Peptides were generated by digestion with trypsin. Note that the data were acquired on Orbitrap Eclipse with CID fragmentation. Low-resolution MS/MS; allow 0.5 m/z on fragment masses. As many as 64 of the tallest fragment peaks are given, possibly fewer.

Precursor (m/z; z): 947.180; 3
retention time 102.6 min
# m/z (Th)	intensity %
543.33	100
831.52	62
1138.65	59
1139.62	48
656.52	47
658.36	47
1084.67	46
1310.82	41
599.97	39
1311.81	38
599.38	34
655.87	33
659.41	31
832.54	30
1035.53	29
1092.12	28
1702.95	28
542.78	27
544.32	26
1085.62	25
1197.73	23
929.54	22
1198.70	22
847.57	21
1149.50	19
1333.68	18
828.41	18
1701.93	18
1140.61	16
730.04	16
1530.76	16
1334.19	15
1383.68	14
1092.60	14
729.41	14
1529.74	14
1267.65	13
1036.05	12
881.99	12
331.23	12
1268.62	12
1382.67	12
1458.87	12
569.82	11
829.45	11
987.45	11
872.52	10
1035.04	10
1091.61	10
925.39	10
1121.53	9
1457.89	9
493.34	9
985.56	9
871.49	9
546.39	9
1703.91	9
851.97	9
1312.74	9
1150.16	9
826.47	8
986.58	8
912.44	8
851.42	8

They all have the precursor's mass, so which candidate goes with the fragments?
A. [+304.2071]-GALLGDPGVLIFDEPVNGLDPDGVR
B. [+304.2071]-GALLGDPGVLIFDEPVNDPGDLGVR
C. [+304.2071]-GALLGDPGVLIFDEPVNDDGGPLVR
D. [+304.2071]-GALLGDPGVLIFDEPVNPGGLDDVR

A. Tally of matched b and y ions: 18 for A, 16 for B, 15 for C and 15 for D.

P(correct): 99%
Marked peaks: y5 (543.33); b6 (831.52); y11 (1138.65); y11 iso1 (1139.62); y6 (658.36); b9 (1084.67); b11 (1310.82); b11 iso1 (1311.81); b10^2 (599.38); b6 iso1 (832.54); b18^2 (1035.53); y5 iso1 (544.32); b9 iso1 (1085.62); b10 (1197.73); b20^2 (1149.50); b24^2 (1333.68); y8 (828.41); b14 (1701.93); y14 iso1 (1530.76); b12^2 (729.41); y14 (1529.74); y12 (1267.65); y3 (331.23); y12 iso1 (1268.62); y13 (1382.67); y11^2 (569.82); y8 iso1 (829.45); y9-17 (925.39); y11-17 (1121.53); b12 (1457.89); b8^2 (493.34); b8 (985.56); b3 (546.39); b14^2 (851.97)